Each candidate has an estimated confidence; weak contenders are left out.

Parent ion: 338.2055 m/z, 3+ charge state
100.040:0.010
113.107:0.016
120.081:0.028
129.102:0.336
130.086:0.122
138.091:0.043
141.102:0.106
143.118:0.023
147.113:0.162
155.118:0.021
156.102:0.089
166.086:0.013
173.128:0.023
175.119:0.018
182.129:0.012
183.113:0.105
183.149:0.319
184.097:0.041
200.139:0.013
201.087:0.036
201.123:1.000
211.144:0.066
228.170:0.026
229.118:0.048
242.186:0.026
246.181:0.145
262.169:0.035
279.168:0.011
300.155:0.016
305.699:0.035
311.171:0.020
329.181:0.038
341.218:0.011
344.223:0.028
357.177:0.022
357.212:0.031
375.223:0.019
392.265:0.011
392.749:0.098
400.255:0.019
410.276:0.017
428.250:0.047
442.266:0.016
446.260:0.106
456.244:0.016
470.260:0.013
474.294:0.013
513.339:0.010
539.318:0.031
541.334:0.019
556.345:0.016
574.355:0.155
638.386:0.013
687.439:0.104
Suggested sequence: DLPLKAEVK 99%
Mods: none; Matched intensity: 81%; Backbone bonds with an ion: 7 of 8; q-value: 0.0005; Observed mass: 1011.595 Da
What each peak is: 147.11 -> y1 +K, 246.18 -> y2 +V, 375.22 -> y3 +E, 446.26 -> y4 +A, 574.36 -> y5 +K, 687.44 -> y6 +L, 344.22 -> y6 2+, 392.75 -> y7 2+ +P, 262.17 -> y7 3+, 229.12 -> b2 +DL, 638.39 -> b6, 129.10 -> y1-H2O, 130.09 -> y1-NH3, 228.17 -> y2-H2O, 357.21 -> y3-H2O, 428.25 -> y4-H2O, 556.35 -> y5-H2O, 279.17 -> y5-NH3 2+, 201.12 -> a2, 183.15 -> internal LP-CO, 200.14 -> internal KA, 201.09 -> internal AE, 211.14 -> internal LP, 242.19 -> internal LK, 300.16 -> internal AEV, 311.17 -> internal KAE-H2O, 329.18 -> internal KAE, 410.28 -> internal PLKA, 442.27 -> internal LKAE, 539.32 -> internal PLKAE

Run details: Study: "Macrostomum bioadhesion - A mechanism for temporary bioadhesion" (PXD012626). Species of origin: Macrostomum lignano. The sample: strain: DV1; material: adhesive footprints. The protein sample was treated with trypsin for digestion. Measured on Q Exactive (HCD).